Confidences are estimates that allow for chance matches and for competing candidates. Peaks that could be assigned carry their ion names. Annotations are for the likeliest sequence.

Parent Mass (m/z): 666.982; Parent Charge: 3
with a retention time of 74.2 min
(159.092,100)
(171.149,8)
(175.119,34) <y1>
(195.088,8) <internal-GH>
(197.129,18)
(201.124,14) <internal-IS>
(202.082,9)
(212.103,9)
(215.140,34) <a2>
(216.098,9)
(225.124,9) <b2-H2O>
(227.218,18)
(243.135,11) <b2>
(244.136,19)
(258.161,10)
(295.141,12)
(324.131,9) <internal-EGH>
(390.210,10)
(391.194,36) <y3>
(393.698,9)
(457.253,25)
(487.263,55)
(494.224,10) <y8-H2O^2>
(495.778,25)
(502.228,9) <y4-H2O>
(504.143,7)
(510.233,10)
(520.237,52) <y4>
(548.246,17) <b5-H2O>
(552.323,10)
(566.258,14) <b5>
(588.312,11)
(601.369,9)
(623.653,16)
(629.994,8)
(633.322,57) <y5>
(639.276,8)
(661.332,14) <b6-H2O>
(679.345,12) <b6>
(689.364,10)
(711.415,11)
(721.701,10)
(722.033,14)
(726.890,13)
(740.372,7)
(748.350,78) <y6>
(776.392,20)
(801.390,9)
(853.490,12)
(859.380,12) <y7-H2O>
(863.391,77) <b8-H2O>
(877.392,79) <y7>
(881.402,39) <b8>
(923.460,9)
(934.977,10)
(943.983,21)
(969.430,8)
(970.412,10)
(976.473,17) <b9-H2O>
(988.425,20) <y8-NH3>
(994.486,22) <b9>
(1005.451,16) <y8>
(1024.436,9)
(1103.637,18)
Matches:
  ELEGHISDLQEDLESER (99%)
Modified residues: none
Chemical formula: C82H131N23O35
Theoretical neutral mass: 1997.9178 Da
Share of listed intensity explained: 54%
Bond coverage: 11 of 16
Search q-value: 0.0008
Protein: Myosin-11a isoform X1 (myh11a, A0A8M9QFE6)
Taxon: Danio rerio
Precursor neutral mass: 1997.924 Da

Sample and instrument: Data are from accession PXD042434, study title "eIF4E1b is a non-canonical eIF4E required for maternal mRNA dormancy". The material is from Danio rerio. The peptides result from digestion with trypsin. The experiment used HCD for fragmentation.